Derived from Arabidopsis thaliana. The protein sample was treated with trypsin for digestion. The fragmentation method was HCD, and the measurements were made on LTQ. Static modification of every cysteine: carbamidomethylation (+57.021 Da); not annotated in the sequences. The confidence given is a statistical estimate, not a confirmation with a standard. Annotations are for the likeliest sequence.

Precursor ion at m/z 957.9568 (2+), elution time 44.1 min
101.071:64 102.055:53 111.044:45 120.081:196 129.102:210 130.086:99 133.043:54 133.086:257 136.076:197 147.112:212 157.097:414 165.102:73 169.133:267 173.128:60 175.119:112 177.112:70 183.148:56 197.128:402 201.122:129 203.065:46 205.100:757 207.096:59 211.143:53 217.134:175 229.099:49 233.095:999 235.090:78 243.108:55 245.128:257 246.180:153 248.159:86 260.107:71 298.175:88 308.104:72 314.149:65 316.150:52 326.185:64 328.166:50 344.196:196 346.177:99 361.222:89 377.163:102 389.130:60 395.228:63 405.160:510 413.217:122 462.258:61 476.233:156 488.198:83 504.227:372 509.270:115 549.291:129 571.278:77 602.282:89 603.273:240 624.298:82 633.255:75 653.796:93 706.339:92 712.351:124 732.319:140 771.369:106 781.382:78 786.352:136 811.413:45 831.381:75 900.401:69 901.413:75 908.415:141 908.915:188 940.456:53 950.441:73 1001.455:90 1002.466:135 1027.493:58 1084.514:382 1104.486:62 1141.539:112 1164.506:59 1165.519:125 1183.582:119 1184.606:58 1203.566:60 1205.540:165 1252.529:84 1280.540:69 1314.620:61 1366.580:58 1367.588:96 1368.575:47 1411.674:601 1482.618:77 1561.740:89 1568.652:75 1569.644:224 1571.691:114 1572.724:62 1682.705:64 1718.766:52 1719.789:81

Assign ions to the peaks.
147.112 -> y1+, 246.180 -> y2+, 462.258 -> y4+, 549.291 -> y5+, 712.351 -> y6+, 811.413 -> y7+, 940.456 -> y8+, 1027.493 -> y9+, 1084.514 -> y10+, 1183.582 -> y11+, 1314.620 -> y12+, 1411.674 -> y13+, 706.339 -> y13++, 1571.691 -> y14+, 786.352 -> y14++, 1718.766 -> y15+, 908.415 -> y16++, 197.128 -> b2+, 344.196 -> b3+, 504.227 -> b4+, 732.319 -> b6+, 831.381 -> b7+, 1104.486 -> b10+, 1203.566 -> b11+, 129.102 -> y1-H2O+, 130.086 -> y1-NH3+, 326.185 -> b3-H2O+, 169.133 -> a2+, 476.233 -> a4+, 316.150 -> int. SEV, 328.166 -> int. PMV, 389.130 -> int. CPM, 405.160 -> int. PFC, 488.198 -> int. CPMV, 633.255 -> int. PFCPM, 102.055 -> immonium E, 120.081 -> immonium F, 133.043 -> immonium C(cam), 136.076 -> immonium Y, 908.915 -> y16++ iso1

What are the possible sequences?
VPFCPMVGSEVYSSEVK (confident, 99%)
Probable second peptide in the scan: TMISDSDYTEFDNFTK (2+, m/z 957.41): 233.095 -> b2+, 248.159 -> y2+, 346.177 -> b3+, 395.228 -> y3+, 509.270 -> y4+, 624.298 -> y5+, 771.369 -> y6+, 900.401 -> y7+, 1001.455 -> y8+, 1366.580 -> y11+